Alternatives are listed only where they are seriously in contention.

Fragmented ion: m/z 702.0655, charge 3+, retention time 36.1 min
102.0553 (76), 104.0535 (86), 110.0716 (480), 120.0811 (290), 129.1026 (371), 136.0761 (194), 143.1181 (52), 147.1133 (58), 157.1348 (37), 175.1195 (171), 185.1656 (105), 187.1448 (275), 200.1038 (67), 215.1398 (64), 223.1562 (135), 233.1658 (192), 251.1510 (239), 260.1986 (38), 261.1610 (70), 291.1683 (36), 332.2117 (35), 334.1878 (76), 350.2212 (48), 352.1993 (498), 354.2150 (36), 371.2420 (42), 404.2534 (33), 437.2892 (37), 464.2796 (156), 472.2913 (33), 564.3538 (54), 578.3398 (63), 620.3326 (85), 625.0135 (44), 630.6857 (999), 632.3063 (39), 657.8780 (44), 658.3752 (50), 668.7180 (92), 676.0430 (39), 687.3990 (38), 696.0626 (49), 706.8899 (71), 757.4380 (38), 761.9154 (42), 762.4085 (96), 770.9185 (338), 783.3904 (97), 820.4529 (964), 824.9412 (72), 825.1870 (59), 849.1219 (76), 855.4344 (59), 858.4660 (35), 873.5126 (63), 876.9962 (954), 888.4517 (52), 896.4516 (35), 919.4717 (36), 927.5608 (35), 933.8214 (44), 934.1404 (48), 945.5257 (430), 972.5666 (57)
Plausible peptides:
- TLHLVQQELDRLWTPVR (very high)
PTMs: none
Formula: C95H154N28O26
Monoisotopic mass: 2103.1589 Da
Intensity explained: 70%
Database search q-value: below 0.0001
Organism: Nitratidesulfovibrio vulgaris
Residues whose order the peaks leave open: T1-L2, Q7-E8, L9-D10, R11-L12, P15-V16
Peak labels: 102.0553 = E immonium, 110.0716 = H immonium, 175.1195 = y_1, 187.1448 = a_2, 215.1398 = b_2, 223.1562 = LH-CO internal, 251.1510 = LH internal, 334.1878 = b_3-H2O, 350.2212 = HLV internal, 352.1993 = b_3, 354.2150 = y_3-NH3, 371.2420 = y_3, 464.2796 = y_7²⁺, 472.2913 = y_4, 564.3538 = b_5, 578.3398 = y_9²⁺, 630.6857 = y_15³⁺, 658.3752 = y_5, 696.0626 = precursor-H2O³⁺, 706.8899 = y_11²⁺, 761.9154 = y_12-H2O²⁺, 762.4085 = y_12-NH3²⁺, 770.9185 = y_12²⁺, 820.4529 = y_13²⁺, 858.4660 = b_14-H2O²⁺, 876.9962 = y_14²⁺, 927.5608 = y_7, 945.5257 = y_15²⁺

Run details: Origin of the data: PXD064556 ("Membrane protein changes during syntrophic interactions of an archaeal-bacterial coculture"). Species in the dataset: Nitratidesulfovibrio vulgaris str. Hildenborough and Methanococcus maripaludis S2. The digest was prepared with trypsin. Spectra were acquired by HCD fragmentation; the instrument was Orbitrap Exploris 480.